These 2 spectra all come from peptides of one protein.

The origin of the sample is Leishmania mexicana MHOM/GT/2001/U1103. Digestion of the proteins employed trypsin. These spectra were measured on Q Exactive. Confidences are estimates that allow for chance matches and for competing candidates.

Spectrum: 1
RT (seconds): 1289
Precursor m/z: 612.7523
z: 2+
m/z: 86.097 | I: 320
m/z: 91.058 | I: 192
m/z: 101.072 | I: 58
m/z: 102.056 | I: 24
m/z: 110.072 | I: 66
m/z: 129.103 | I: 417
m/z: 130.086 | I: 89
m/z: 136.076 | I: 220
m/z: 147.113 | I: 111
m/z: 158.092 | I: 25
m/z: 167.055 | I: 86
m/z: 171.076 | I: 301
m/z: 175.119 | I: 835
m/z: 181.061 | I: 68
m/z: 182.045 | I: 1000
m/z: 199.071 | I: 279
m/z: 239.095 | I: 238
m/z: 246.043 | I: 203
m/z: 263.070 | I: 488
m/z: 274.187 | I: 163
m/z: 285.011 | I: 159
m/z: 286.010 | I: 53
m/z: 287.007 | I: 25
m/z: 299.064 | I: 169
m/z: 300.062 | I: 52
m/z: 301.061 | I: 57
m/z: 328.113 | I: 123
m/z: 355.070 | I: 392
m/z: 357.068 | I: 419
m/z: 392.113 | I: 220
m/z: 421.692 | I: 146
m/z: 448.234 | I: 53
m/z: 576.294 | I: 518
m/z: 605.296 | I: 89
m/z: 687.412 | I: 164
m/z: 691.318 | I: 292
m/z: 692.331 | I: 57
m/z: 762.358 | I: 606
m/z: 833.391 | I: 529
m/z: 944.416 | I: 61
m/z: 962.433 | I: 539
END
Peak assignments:
175.119 → y1
448.234 → y3
576.294 → y4
691.318 → y5
762.358 → y6
833.391 → y7
962.433 → y8
263.070 → b2
392.113 → b3
158.092 → y1-NH3
944.416 → y8-H2O
199.071 → b2-CH4SO
328.113 → b3-CH4SO
86.097 → imm. L/I
101.072 → imm. Q
102.056 → imm. E
Possible peptides:
#1 DM(ox)EAADQC(cam)IR - 0.99

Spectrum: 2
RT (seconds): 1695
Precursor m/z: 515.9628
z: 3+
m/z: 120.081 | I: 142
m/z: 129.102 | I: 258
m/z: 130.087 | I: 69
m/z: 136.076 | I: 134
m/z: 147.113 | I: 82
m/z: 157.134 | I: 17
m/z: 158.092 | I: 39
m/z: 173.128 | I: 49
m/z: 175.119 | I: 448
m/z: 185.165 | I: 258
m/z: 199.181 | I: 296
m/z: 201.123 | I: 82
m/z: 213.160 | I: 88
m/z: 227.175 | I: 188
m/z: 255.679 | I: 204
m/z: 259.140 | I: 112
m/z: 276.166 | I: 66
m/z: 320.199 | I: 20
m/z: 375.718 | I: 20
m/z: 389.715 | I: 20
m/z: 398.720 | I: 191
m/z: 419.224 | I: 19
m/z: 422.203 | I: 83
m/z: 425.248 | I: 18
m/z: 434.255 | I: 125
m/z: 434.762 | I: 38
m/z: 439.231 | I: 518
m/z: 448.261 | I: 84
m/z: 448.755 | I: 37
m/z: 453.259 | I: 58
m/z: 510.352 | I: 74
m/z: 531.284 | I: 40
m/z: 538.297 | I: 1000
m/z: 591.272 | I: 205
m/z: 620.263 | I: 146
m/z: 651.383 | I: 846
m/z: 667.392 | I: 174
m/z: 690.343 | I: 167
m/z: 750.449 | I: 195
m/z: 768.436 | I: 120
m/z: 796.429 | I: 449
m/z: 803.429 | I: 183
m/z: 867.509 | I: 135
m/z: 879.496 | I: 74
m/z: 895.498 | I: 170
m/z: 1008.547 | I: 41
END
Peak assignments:
175.119 → y1
276.166 → y2
439.231 → y3
538.297 → y4
651.383 → y5
750.449 → y6
879.496 → y7
1008.547 → y8
667.392 → b6
796.429 → b7
398.720 → b7++
895.498 → b8
448.261 → b8++
158.092 → y1-NH3
259.140 → y2-NH3
422.203 → y3-NH3
389.715 → b7-H2O++
768.436 → a7
867.509 → a8
185.165 → internal VI-CO
213.160 → internal VI
136.076 → imm. Y
Possible peptides:
#1 KRGPVEEVIVYTR - 0.99

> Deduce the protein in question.
leucine--tRNA ligase (LMXM_13_1100, E9APD4).

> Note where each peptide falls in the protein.
DMEAADQCIR (501-510), KRGPVEEVIVYTR (935-947).

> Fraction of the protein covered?
Together they cover 23 out of 1075 residues (2%).